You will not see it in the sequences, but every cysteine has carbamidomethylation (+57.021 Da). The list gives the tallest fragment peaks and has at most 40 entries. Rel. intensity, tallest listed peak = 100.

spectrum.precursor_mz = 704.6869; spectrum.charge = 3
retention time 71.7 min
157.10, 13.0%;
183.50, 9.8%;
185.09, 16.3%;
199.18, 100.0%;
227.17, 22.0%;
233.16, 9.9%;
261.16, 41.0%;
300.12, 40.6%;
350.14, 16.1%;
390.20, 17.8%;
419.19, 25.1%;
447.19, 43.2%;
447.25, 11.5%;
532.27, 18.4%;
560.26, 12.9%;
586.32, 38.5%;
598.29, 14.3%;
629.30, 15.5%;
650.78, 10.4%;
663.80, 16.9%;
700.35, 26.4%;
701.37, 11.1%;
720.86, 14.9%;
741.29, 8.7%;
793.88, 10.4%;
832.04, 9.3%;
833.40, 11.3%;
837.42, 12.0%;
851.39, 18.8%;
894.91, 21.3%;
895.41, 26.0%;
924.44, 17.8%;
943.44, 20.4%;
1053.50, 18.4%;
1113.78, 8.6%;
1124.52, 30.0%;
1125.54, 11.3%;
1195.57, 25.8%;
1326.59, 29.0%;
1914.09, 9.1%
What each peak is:
ion	m/z
PS-CO internal	157.10
PS internal	185.09
a2	199.18
b2	227.17
y3	261.16
PSD internal	300.12
SDF internal	350.14
y4	390.20
PSDF internal	447.19
y6	586.32
y12 2+	598.29
y18 3+	629.30
y13 2+	663.80
y7	700.35
y15 2+	793.88
y8	837.42
y16 2+	851.39
y17 2+	894.91
y17 2+ isotope	895.41
y9	924.44
y18 2+	943.44
y10	1053.50
y11	1124.52
y12	1195.57
y13	1326.59
Leading candidate: LIPSDFIMAAESHNPVEGGK (0.99)
Formula: C93H146N24O30S; Error: +1.5 ppm; Intensity explained: 78%; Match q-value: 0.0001; Protein match: Glucose-6-phosphate isomerase (ASPBRDRAFT_43188, A0A1L9UJF7); Location: 406-425; Species: Aspergillus brasiliensis; Precursor neutral mass: 2111.039 Da

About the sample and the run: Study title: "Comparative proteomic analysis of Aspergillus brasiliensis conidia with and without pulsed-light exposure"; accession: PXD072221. Taxon: Aspergillus brasiliensis CBS 101740. Sample details: strain: CBS 101740; material: conidia; treatment: untreated control; dose: 0 J/cm2. Proteins were subjected to digestion with trypsin. Tandem mass spectra were obtained on Q Exactive HF.